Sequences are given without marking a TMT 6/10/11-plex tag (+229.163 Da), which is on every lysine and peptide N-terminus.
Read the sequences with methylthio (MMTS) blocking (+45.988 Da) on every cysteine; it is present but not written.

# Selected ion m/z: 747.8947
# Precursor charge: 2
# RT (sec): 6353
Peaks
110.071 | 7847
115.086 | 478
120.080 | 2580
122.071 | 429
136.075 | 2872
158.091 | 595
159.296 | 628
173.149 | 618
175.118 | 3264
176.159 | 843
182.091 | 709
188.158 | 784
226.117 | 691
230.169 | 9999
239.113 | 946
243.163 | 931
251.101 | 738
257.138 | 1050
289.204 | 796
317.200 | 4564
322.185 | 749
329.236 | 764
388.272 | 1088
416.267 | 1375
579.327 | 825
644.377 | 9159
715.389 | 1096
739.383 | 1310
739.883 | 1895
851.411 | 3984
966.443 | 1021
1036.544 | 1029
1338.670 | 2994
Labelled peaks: 110.071 (imm. H), 120.080 (imm. F), 136.075 (imm. Y), 158.091 (y1-NH3+), 175.118 (y1+), 230.169 (cleaved tag), 239.113 (int(TH)), 289.204 (a1+), 317.200 (b1+), 322.185 (y2+), 388.272 (a2+), 416.267 (b2+), 644.377 (b4+), 739.383 (prec-NH3++), 739.883 (prec-NH3++ isotope), 851.411 (y6+), 966.443 (y7+), 1036.544 (b7+)
First choice: SVIDYQTHFR [firm]
Monoisotopic mass: 1493.7830 Da
Intensity explained: 80%
Residues whose order the peaks leave open: Y5-T7

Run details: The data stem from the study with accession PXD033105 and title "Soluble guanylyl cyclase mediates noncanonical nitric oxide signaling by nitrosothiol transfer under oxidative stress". Species listed for the study: Mus musculus and Rattus norvegicus. The proteins were cleaved with trypsin. Instrument | Q Exactive HF.